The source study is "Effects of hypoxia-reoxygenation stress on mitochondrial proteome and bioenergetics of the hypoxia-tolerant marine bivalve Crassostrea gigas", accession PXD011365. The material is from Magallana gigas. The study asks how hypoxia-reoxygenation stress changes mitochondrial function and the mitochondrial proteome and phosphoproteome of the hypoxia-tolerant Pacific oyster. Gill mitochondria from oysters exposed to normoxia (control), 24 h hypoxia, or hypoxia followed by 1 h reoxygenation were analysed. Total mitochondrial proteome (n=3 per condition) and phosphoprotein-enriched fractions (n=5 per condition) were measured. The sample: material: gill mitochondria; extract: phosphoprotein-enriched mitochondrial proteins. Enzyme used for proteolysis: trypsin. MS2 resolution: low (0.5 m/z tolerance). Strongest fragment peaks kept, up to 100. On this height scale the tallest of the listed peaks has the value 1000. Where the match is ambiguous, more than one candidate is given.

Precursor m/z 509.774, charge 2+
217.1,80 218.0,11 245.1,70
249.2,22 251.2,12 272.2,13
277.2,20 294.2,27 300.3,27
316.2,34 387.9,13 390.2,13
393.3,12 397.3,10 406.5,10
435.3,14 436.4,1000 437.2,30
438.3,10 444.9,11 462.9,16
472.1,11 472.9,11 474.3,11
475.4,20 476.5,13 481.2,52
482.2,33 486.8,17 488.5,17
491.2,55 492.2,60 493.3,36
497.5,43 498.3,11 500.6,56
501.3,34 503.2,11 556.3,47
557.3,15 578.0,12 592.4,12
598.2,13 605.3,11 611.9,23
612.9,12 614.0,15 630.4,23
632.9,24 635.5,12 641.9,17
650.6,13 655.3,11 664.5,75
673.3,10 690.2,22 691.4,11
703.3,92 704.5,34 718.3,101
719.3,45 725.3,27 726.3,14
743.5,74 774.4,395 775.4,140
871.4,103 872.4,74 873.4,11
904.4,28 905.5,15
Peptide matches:
1) FPAFYVFK	near certain, 99%
Mods: none
Chemical formula: C55H71N9O10
Monoisotopic mass: 1017.5324 Da
Observed mass: 1017.533 Da
Residues the ladder does not order: Y5-V6
Peak annotations:
| m/z | ion |
|---|---|
| 436.4 | y7(2+) |
| 774.4 | y6 |
| 775.4 | y6 isotope |
| 871.4 | y7 |
| 703.3 | y5 |
| 217.1 | a2 |
| 872.4 | b7 |
| 245.1 | b2 |
| 556.3 | y4 |
| 704.5 | y5 isotope |
| 316.2 | b3 |
| 294.2 | y2 |
| 725.3 | b6 |
| 557.3 | y4 isotope |
| 726.3 | b6 isotope |
| 873.4 | b7 isotope |